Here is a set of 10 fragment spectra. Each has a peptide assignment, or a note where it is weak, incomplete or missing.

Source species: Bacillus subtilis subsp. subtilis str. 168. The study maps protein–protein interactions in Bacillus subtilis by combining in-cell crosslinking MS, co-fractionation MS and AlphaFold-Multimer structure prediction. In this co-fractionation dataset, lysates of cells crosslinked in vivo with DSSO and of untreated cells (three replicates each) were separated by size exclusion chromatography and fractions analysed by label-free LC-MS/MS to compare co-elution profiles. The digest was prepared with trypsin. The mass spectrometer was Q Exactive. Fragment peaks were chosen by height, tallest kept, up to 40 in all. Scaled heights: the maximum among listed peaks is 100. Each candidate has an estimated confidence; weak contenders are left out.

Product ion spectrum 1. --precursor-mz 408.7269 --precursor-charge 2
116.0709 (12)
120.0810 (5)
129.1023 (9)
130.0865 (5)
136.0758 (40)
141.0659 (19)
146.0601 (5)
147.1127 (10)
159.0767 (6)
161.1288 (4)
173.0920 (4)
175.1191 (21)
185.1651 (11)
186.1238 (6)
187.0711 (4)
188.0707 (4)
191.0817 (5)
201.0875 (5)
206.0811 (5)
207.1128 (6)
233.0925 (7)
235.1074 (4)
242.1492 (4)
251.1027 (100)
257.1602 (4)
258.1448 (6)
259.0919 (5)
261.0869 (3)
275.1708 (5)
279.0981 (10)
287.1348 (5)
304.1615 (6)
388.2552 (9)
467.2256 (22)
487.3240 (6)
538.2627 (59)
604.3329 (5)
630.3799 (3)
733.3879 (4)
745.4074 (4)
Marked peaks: 129.1023 -> y(1)-H2O, 130.0865 -> y(1)-NH3, 147.1127 -> y(1), 159.0767 -> a(2), 187.0711 -> b(2), 257.1602 -> y(2)-H2O, 258.1448 -> y(2)-NH3, 275.1708 -> y(2), 388.2552 -> y(3), 487.3240 -> y(4), 630.3799 -> y(5), 745.4074 -> y(6)
Suggested sequence: ADE(me)VLQK
Posterior probability: 0.40

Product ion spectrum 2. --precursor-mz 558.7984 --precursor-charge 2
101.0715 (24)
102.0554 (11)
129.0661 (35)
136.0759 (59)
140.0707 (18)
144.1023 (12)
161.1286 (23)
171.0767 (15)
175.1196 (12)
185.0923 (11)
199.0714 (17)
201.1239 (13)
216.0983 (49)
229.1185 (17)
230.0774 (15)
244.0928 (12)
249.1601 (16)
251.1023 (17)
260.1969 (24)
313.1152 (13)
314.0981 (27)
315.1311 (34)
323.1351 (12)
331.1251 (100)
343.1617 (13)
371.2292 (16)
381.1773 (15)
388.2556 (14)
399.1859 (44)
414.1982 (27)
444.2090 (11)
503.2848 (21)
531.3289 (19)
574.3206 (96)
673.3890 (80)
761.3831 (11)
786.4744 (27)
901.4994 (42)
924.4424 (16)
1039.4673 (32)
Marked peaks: no assignments
Suggested sequence: unknown

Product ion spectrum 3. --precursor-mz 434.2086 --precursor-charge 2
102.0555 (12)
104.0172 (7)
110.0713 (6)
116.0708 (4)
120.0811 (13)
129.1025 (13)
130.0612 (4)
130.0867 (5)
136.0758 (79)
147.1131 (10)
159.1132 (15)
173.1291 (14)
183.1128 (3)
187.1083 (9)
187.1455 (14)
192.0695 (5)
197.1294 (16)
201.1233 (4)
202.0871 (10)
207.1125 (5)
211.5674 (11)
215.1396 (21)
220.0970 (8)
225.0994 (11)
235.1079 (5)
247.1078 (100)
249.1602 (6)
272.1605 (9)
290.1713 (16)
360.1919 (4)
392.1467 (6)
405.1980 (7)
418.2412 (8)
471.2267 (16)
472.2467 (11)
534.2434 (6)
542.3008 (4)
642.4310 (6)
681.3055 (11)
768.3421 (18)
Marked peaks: 102.0555 -> imm E, 120.0811 -> imm F, 129.1025 -> y(1)-H2O, 130.0867 -> y(1)-NH3, 147.1131 -> y(1), 159.1132 -> a(2), 187.1083 -> b(2), 272.1605 -> y(2)-H2O, 290.1713 -> y(2), 392.1467 -> int. FED, 405.1980 -> y(3), 534.2434 -> y(4), 681.3055 -> y(5), 768.3421 -> y(6)
Suggested sequence: VSFEDE(me)K
Posterior probability: 0.90
PTMs: methylation on E6
Theoretical neutral mass: 866.4022 Da
Precursor mass error: +0.6 ppm
Intensity explained: 28%
Backbone bonds with an ion: 6 of 6
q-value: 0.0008
Protein: Large ribosomal subunit protein uL1 (rplA, Q06797)

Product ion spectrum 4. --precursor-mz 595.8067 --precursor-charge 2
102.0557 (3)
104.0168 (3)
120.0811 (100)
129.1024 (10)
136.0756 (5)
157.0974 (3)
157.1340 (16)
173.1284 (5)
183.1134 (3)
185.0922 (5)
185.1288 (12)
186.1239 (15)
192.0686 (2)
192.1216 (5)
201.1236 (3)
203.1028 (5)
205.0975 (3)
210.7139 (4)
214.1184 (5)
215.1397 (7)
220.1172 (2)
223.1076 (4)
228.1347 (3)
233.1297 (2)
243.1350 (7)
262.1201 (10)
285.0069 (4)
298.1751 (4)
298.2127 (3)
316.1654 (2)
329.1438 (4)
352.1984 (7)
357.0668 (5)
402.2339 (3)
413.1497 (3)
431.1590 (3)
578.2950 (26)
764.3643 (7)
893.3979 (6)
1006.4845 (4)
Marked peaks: 102.0557 -> imm E, 136.0756 -> imm Y, 157.1340 -> a(2), 185.1288 -> b(2), 298.2127 -> b(3), 352.1984 -> y(2), 578.2950 -> y(4), 764.3643 -> y(6), 893.3979 -> y(7), 1006.4845 -> y(8)
Suggested sequence: ALLEADPEYR(me)
Posterior probability: 0.60
Runners-up: ALLEADPE(me)YR, probability 0.30
Protein: Small ribosomal subunit protein uS9 (rpsI, P21470)

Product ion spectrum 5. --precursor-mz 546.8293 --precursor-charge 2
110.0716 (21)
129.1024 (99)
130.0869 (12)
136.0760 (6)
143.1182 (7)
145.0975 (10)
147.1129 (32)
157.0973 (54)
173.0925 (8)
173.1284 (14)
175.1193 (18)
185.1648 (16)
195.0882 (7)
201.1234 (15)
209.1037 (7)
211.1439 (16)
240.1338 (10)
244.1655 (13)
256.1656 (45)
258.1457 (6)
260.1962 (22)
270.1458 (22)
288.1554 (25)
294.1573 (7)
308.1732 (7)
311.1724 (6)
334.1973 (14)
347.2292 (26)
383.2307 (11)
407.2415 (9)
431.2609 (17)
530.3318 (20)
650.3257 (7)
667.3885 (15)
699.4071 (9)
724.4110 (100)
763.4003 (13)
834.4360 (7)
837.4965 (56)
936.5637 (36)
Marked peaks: 110.0716 -> imm H, 129.1024 -> a(2), 157.0973 -> b(2), 175.1193 -> y(1), 195.0882 -> int. GH, 256.1656 -> b(3), 294.1573 -> int. GHV, 308.1732 -> int. IGH, 334.1973 -> y(5)^2+, 407.2415 -> int. VIGH, 431.2609 -> y(3), 530.3318 -> y(4), 667.3885 -> y(5), 724.4110 -> y(6), 837.4965 -> y(7), 936.5637 -> y(8)
Suggested sequence: GVVIGHVLE(me)R
Posterior probability: 0.90
PTMs: methylation on E9
Theoretical neutral mass: 1091.6451 Da
Precursor mass error: -1.0 ppm
Intensity explained: 62%
Backbone bonds with an ion: 7 of 9
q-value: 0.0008
Protein: Phenylalanine--tRNA ligase beta subunit (pheT, P17922)

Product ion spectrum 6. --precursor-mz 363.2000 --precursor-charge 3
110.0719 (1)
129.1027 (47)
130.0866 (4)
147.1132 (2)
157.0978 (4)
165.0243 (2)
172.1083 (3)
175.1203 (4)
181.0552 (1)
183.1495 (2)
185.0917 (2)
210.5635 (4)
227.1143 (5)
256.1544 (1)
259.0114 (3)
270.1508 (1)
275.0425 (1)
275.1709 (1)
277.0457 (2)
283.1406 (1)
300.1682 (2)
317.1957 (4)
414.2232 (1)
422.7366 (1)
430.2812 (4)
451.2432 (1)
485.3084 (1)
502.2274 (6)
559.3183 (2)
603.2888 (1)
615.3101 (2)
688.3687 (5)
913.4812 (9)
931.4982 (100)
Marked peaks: 129.1027 -> a(2), 157.0978 -> b(2), 172.1083 -> y(1)-NH3, 300.1682 -> y(2)-NH3, 317.1957 -> y(2), 414.2232 -> y(6)-NH3^2+, 422.7366 -> y(6)^2+, 430.2812 -> y(3), 502.2274 -> int. SREE, 559.3183 -> y(4), 688.3687 -> y(5), 913.4812 -> y(7)-H2O, 931.4982 -> y(7)
Suggested sequence: GVSREEIQR(me)
Posterior probability: 0.85
PTMs: methylation on R9
Theoretical neutral mass: 1086.5782 Da
Precursor mass error: +0.0 ppm
Intensity explained: 81%
Backbone bonds with an ion: 6 of 8
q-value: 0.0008
Protein: Elongation factor Tu (tuf, P33166)

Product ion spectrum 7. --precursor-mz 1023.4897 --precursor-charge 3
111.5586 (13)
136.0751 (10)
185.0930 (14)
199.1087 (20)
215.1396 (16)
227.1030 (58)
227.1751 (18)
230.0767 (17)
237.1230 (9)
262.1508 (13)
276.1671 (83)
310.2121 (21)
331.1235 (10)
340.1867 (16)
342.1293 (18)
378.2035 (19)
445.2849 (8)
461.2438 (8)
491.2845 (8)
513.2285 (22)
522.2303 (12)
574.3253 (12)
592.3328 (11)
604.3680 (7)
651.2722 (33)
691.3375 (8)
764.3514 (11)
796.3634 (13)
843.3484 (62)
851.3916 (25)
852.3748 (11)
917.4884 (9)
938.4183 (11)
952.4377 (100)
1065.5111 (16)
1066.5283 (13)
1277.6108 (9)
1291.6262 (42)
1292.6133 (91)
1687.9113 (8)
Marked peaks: 136.0751 -> imm Y, 227.1751 -> b(2), 262.1508 -> y(2), 310.2121 -> b(3)-H2O, 331.1235 -> int. DSQ, 340.1867 -> int. PEI, 342.1293 -> int. DPE, 378.2035 -> int. LTY, 491.2845 -> b(4), 513.2285 -> int. PSVND, 522.2303 -> y(4), 604.3680 -> b(5), 651.2722 -> y(5), 764.3514 -> y(6), 851.3916 -> y(7), 917.4884 -> b(8)-H2O, 952.4377 -> y(8), 1065.5111 -> y(9), 1291.6262 -> y(11)
Suggested sequence: LLTYLTTEPSVNDSQDPEITSIEMD(me)SR
Posterior probability: 0.30
Runners-up: LLTYLTTEPSVNDSQDPEITSIEMDSR(me), probability 0.10

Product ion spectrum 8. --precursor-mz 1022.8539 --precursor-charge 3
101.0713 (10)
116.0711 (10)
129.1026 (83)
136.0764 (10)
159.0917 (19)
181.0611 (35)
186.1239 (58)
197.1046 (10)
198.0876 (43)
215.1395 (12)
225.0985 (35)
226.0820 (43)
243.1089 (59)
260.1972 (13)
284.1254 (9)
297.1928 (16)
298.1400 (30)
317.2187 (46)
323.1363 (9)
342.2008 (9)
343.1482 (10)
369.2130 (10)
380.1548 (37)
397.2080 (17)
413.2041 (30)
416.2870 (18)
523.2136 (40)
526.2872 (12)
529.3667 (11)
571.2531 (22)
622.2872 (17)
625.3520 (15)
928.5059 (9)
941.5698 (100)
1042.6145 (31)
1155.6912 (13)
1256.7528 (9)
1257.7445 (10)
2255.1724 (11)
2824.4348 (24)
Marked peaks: 101.0713 -> a(1), 159.0917 -> imm W, 186.1239 -> int. GK, 215.1395 -> int. TL, 225.0985 -> b(2)-H2O, 226.0820 -> b(2)-NH3, 243.1089 -> b(2), 260.1972 -> y(2), 297.1928 -> int. PAK, 298.1400 -> int. PGE[+14.0157], 317.2187 -> y(3), 323.1363 -> b(3)-NH3, 342.2008 -> int. LDL, 380.1548 -> b(4)-NH3, 397.2080 -> int. PGE[+14.0157]V, 413.2041 -> int. PSLD, 416.2870 -> y(4), 523.2136 -> b(5)-NH3, 526.2872 -> int. PSLDL, 529.3667 -> y(5), 571.2531 -> int. PGE[+14.0157]VC[+71.0371], 622.2872 -> b(6)-NH3, 625.3520 -> int. PSLDLV, 941.5698 -> y(9), 1042.6145 -> y(10), 1155.6912 -> y(11), 1256.7528 -> y(12), 2824.4348 -> y(26)
Suggested sequence: QNPGE[+14.0157]VC[+71.0371]PAKWE[+14.0157]EGGETLTPSLDLVGKI
Posterior probability: 0.10
Runners-up: QNPGE[+14.0157]VC[+71.0371]PAKWEE[+14.0157]GGETLTPSLDLVGKI, probability 0.10; QNPGE[+14.0157]VC[+71.0371]PAKWEEGGE[+14.0157]TLTPSLDLVGKI, probability 0.10

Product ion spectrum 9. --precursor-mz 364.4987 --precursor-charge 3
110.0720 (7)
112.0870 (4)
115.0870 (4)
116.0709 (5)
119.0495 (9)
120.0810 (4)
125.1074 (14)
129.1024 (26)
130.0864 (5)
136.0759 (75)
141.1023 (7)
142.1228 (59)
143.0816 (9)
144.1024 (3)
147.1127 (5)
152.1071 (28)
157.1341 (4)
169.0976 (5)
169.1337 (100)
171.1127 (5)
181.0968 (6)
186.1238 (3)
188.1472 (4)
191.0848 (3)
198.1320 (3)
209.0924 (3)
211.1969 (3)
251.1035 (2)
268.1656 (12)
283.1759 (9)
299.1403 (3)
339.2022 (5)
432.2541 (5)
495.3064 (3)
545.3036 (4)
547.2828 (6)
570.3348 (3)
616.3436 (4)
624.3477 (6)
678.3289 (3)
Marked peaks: 129.1024 -> y(1)-H2O, 130.0864 -> y(1)-NH3, 136.0759 -> imm Y, 147.1127 -> y(1), 299.1403 -> a(2), 432.2541 -> y(3), 547.2828 -> y(4), 678.3289 -> y(5)
Suggested sequence: YYSMDR(me)DK
Posterior probability: 0.40
Runners-up: YYSMDRD(me)K, probability 0.25

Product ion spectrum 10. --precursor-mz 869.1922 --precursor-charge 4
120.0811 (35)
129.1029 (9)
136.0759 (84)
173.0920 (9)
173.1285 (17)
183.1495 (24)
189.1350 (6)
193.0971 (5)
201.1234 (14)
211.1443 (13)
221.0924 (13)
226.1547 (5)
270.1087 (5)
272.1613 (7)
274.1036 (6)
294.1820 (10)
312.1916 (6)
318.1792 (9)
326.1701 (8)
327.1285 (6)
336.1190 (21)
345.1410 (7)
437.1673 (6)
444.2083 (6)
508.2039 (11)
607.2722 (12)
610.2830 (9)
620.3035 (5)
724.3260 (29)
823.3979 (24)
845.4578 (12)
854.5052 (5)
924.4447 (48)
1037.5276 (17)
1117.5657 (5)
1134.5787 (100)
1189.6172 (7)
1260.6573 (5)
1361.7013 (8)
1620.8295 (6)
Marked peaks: 120.0811 -> imm F, 136.0759 -> imm Y, 173.0920 -> int. TA, 173.1285 -> int. LS-CO, 183.1495 -> int. PL-CO, 189.1350 -> y(1), 193.0971 -> a(2), 201.1234 -> int. LS, 211.1443 -> int. PL, 221.0924 -> b(2), 226.1547 -> int. PK, 272.1613 -> int. TAV, 274.1036 -> int. GDT, 294.1820 -> int. PLT-H2O, 312.1916 -> int. PLT, 318.1792 -> y(2), 326.1701 -> int. PLD, 336.1190 -> b(3), 345.1410 -> int. GDTA, 437.1673 -> b(4), 508.2039 -> b(5), 607.2722 -> b(6), 610.2830 -> y(4), 724.3260 -> y(5), 823.3979 -> y(6), 924.4447 -> y(7), 1037.5276 -> y(8), 1134.5787 -> y(9)
Suggested sequence: YGDTAVLSTATASKEPKPLDFFPLTVNYEER(me)
Posterior probability: 0.20
Runners-up: YGDTAVLSTATASKEPKPLDFFPLTVNYEE(me)R, probability 0.15